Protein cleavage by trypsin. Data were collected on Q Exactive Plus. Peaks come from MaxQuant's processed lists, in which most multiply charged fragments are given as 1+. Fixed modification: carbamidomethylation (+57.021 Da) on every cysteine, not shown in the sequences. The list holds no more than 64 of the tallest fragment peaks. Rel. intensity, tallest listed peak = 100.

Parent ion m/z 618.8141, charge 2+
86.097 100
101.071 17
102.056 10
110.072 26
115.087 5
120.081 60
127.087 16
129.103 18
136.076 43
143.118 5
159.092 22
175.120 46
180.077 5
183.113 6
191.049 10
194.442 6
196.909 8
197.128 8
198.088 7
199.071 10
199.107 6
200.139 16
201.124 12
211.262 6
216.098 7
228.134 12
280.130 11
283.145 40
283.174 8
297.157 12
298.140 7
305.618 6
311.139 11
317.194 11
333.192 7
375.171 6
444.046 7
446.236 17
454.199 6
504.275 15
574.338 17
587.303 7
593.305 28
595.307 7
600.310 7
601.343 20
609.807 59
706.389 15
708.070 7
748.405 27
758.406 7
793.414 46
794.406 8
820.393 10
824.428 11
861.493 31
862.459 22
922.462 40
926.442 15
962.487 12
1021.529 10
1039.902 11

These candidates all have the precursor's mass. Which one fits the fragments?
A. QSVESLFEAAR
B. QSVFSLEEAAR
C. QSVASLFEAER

Which one? A, QSVESLFEAAR. Count of matched b and y ions: 10 for A, 6 for B and 4 for C.

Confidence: near certain, 99%
Fragment assignments: 86.10: L/I immonium; 101.07: a1+; 102.06: E immonium; 120.08: F immonium; 175.12: y1+; 183.11: int(SL-H2O); 198.09: b2-H2O+; 199.07: b2-NH3+; 201.12: int(SL); 216.10: b2+; 297.16: y5++; 298.14: b3-NH3+; 317.19: y3+; 446.24: y4+; 593.31: y5+; 609.81: precursor-H2O++; 706.39: y6+; 793.41: y7+; 922.46: y8+; 1021.53: y9+